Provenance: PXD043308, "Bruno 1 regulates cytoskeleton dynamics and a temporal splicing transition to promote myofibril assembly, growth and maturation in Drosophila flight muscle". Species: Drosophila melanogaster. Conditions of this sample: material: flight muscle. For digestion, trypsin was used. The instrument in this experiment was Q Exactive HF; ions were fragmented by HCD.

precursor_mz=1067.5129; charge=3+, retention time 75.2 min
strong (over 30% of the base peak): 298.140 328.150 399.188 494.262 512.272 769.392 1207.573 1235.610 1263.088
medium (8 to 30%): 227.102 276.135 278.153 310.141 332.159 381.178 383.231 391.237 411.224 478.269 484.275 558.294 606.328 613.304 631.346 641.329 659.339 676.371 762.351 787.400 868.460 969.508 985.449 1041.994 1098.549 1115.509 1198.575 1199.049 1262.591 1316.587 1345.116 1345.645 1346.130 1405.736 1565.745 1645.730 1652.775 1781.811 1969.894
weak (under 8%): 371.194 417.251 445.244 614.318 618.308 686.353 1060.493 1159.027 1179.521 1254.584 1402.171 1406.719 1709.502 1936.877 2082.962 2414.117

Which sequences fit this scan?
TPEALFQPSFLGMESC[+57.0215]GIHETVYQSIMK
Chance of being right: 99%

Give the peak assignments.
ion	m/z
int(PE)	227.102
int(FQ)	276.135
y2	278.153
int(PEA)	298.140
b3-H2O	310.141
b3	328.150
int(PSF)	332.159
a4	371.194
b4-H2O	381.178
y3	391.237
b4	399.188
int(PEAL)	411.224
int(PSFL)	445.244
y4	478.269
a5	484.275
b5-H2O	494.262
b5	512.272
int(PEALF)	558.294
y5	606.328
y10 2+	618.308
a6	631.346
b6-H2O	641.329
b6	659.339
int(PEALFQ)	686.353
y6	769.392
b7	787.400
y7	868.460
y8	969.508
y17 2+	985.449
y18 2+	1041.994
y9	1098.549
y20 2+	1159.027
y21-NH3 2+	1199.049
y21 2+	1207.573
y10	1235.610
y22-H2O 2+	1262.591
y22-NH3 2+	1263.088
y23 2+	1345.116
y13	1565.745
y14	1652.775
y15	1781.811
y17	1969.894
y18	2082.962
y21	2414.117

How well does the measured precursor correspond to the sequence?
With a calculated m/z of 1067.5082, the error comes to +4.4 ppm.